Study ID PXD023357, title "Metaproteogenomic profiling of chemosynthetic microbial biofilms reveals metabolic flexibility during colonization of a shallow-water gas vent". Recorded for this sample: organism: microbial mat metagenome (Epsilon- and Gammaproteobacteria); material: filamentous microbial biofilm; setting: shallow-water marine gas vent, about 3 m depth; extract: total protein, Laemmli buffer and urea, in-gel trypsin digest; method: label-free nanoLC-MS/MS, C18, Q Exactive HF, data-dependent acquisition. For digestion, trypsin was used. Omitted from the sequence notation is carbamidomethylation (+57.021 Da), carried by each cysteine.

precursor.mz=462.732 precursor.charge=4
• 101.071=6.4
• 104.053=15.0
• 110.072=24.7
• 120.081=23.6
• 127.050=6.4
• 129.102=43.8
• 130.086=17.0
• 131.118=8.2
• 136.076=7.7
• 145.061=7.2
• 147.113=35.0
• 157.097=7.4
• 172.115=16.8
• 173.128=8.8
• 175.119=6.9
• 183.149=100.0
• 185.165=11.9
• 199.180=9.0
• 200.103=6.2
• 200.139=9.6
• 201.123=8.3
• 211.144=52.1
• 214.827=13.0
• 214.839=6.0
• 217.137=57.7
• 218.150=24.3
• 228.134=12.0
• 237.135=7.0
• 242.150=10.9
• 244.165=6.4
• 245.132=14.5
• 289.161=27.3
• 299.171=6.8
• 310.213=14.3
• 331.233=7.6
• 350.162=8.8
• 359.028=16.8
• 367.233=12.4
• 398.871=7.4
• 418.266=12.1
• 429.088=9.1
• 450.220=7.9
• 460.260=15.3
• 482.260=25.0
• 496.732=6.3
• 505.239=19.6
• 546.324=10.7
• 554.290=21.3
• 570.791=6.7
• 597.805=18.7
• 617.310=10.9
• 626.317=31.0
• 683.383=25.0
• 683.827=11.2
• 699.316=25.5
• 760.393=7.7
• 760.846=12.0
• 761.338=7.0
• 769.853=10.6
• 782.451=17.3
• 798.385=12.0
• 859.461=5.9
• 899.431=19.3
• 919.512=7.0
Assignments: y2 (289.16); y6 (699.32); immonium H (110.07); y4 (505.24); y8 (899.43); immonium M (104.05); b2-H2O (245.13); y7 (798.39); y6(2+) (350.16); y8(2+) (450.22); immonium Y (136.08); y1 (175.12); y10(2+) (570.79); immonium Q (101.07)
Peptide call: VYANM(ox)IIQTVGHTDNR (0.90)
PTMs: oxidation on M5
Molecular formula: C78H126N24O26S
Intensity explained: 19%
Backbone bonds with an ion: 7 of 15
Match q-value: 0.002
Precursor neutral mass: 1846.899 Da
Termini: one end was not made by the enzyme
Order taken from the database: V1-I6, I7-Q8, G11-H12, T13-D14